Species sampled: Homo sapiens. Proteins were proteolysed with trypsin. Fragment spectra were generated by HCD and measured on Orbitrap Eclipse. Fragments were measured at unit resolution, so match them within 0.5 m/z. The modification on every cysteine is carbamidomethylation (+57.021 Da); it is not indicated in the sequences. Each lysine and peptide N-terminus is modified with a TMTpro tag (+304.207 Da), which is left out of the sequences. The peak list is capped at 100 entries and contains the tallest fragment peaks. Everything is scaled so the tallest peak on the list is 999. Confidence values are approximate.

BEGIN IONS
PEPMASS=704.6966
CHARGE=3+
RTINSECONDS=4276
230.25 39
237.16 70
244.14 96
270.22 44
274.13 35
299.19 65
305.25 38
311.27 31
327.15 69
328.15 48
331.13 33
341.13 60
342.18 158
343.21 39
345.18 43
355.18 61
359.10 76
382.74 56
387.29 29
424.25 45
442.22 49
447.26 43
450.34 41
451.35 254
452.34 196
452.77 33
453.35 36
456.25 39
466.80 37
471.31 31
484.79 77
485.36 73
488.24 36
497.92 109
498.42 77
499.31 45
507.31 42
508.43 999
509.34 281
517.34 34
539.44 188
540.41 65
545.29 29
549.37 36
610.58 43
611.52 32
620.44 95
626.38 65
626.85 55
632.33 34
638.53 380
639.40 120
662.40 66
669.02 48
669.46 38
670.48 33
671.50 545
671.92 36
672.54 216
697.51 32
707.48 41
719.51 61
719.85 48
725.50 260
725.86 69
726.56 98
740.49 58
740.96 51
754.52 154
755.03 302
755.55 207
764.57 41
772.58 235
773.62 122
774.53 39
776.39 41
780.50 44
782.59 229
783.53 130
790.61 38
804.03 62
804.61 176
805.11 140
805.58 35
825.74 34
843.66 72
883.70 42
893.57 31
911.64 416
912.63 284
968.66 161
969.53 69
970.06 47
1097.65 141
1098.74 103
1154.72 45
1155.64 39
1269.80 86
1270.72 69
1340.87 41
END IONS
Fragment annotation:
451.35,y1 +K
508.43,y2 +G
671.50,y3 +Y
772.58,y4 +T
843.66,y5 +A
539.44,b2 +FS
638.53,b3 +V
725.50,b4 +S
782.59,b5 +G
911.64,b6 +E
968.66,b7 +G
1097.65,b8 +E
549.37,b8++
1154.72,b9 +G
1269.80,b10 +D
1340.87,b11 +A
755.55,y4-NH3
620.44,b3-H2O
707.48,b4-H2O
764.57,b5-H2O
893.57,b6-H2O
610.58,a3
754.52,y4-H2O or a5
509.34,y2 iso1
639.40,b3 iso1
773.62,y4 iso1
783.53,b5 iso1
912.63,b6 iso1
969.53,b7 iso1
1098.74,b8 iso1
1155.64,b9 iso1
1270.72,b10 iso1
Likeliest peptide: FSVSGEGEGDATYGK (almost certain)
Modified residues: only the fixed ones; Monoisotopic mass: 2111.0668 Da; Precursor error: +0.5 ppm; Share of listed intensity explained: 58%; Cleavages seen: 13 of 14; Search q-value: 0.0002; Precursor neutral mass: 2111.068 Da